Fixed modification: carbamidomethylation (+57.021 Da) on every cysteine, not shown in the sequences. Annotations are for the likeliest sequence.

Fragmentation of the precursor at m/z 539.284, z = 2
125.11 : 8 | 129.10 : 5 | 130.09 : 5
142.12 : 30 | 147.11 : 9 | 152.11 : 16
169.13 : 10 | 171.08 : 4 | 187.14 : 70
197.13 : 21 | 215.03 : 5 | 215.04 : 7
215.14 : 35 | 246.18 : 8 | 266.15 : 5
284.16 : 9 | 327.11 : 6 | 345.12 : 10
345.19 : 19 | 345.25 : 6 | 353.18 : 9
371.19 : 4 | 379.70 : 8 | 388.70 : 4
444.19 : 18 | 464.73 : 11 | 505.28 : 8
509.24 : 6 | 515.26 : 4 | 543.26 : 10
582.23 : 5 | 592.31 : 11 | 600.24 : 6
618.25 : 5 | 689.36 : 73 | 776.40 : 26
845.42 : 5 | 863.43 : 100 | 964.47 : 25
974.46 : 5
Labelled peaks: {"129.10": "y1-H2O", "130.09": "y1-NH3", "147.11": "y1", "187.14": "a2", "197.13": "b2-H2O", "215.14": "b2", "246.18": "y2", "284.16": "b3-H2O", "327.11": "internal-PSC-H2O", "345.12": "internal-PSC", "345.19": "y6^2+", "345.25": "y3", "371.19": "b4-H2O", "379.70": "y7-H2O^2+", "388.70": "y7^2+", "444.19": "internal-PSCV", "505.28": "y4", "543.26": "internal-PSCVV", "592.31": "y5", "689.36": "y6", "776.40": "y7", "845.42": "y8-H2O", "863.43": "y8", "964.47": "y9"}
Best match: LTSSPSCVVK - 0.99
Modifications: only the fixed ones
Chemical formula: C45H80N12O16S
Calculated monoisotopic mass: 1076.5536 Da
Share of listed intensity explained: 78%
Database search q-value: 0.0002
Measured neutral mass: 1076.553 Da
Stretches of unproven order: none

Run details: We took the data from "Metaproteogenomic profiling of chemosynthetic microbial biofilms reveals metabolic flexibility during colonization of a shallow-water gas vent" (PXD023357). Experimental condition: organism: microbial mat metagenome (Epsilon- and Gammaproteobacteria); material: filamentous microbial biofilm; setting: shallow-water marine gas vent, about 3 m depth; extract: total protein, Laemmli buffer and urea, in-gel trypsin digest; method: label-free nanoLC-MS/MS, C18, Q Exactive HF, data-dependent acquisition. The peptides come from proteins digested with trypsin.